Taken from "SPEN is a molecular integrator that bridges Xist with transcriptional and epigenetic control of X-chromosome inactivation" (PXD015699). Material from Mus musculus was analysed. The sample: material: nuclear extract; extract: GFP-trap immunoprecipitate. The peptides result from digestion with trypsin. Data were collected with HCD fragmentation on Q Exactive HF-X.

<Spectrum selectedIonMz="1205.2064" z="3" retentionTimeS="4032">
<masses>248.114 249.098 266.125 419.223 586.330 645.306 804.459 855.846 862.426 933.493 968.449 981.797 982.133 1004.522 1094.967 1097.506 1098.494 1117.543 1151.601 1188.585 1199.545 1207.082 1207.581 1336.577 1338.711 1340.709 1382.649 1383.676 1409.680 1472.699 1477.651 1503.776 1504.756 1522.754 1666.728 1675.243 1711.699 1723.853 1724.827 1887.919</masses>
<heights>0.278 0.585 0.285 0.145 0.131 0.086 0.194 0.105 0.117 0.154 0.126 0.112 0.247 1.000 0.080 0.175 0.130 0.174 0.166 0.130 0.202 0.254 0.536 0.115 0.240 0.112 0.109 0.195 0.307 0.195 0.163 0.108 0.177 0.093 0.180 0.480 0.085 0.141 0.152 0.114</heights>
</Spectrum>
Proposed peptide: QHPLADGSATMEDMNEYSNIEEFAEGSKINASK
Est. probability: 90%
Molecular formula: C151H233N41O58S2
Calculated mass: 3612.5985 Da
Bond coverage: 9 of 32
Source protein: Heterogeneous nuclear ribonucleoprotein D-like (Hnrnpdl, D3YTQ3)
Residues: 110-142
Species: Mus musculus
Observed mass: 3612.597 Da
Residues the ladder does not order: Q1-H2, P3-Y17, S18-N19, G26-I29, N30-K33
Peak identities: 248.11 [b2-H2O], 249.10 [b2-NH3], 266.13 [b2], 419.22 [y4], 645.31 [b6-NH3], 804.46 [y8], 855.85 [b16-NH3 2+], 862.43 [y16 2+], 933.49 [y9], 1004.52 [y10], 1151.60 [y11], 1199.55 [prec-NH3 3+], 1409.68 [y13], 1504.76 [y14-H2O], 1522.75 [y14], 1723.85 [y16]